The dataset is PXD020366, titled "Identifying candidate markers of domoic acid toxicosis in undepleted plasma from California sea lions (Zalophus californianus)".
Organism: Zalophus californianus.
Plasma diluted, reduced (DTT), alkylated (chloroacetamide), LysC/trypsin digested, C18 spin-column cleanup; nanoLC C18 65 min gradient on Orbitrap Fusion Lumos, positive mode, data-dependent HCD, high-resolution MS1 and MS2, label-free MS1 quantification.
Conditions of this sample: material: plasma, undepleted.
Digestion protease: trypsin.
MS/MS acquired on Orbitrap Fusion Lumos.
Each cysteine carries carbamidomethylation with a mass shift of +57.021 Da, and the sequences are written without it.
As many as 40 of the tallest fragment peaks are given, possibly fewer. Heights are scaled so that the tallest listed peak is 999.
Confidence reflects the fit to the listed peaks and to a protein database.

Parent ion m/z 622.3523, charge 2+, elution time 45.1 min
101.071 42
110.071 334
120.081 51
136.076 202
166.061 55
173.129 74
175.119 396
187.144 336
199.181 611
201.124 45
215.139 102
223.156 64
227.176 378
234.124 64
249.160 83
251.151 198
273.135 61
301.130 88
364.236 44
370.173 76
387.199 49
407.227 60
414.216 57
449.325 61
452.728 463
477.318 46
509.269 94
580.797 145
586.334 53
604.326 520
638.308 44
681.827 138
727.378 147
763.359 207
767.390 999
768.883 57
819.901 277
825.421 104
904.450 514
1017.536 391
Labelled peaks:
m/z 175.119: y1
m/z 604.326: y5
m/z 767.390: y6
m/z 904.450: y7
m/z 452.728: y7(2+)
m/z 1017.536: y8
m/z 509.269: y8(2+)
m/z 227.176: b2
m/z 477.318: b4
m/z 199.181: a2
m/z 449.325: a4
m/z 223.156: int. LH-CO
m/z 251.151: int. LH
m/z 273.135: int. HY-CO
m/z 301.130: int. HY
m/z 364.236: int. ILH
m/z 414.216: int. LHY
m/z 101.071: Q immonium
m/z 110.071: H immonium
m/z 136.076: Y immonium
Proposed peptide: IILHYGMQIR
Match confidence: 99%
Theoretical neutral mass: 1242.6907 Da
Error: -0.5 ppm
Intensity explained: 72%
Backbone bonds with an ion: 5 of 9
Protein: Pregnancy zone protein-like isoform X1 (LOC113922136, A0A6J2D000)
Organism: Zalophus californianus
Precursor neutral mass: 1242.690 Da
Cleavage: one end was not made by the enzyme
Residues whose order the peaks leave open: G6-I9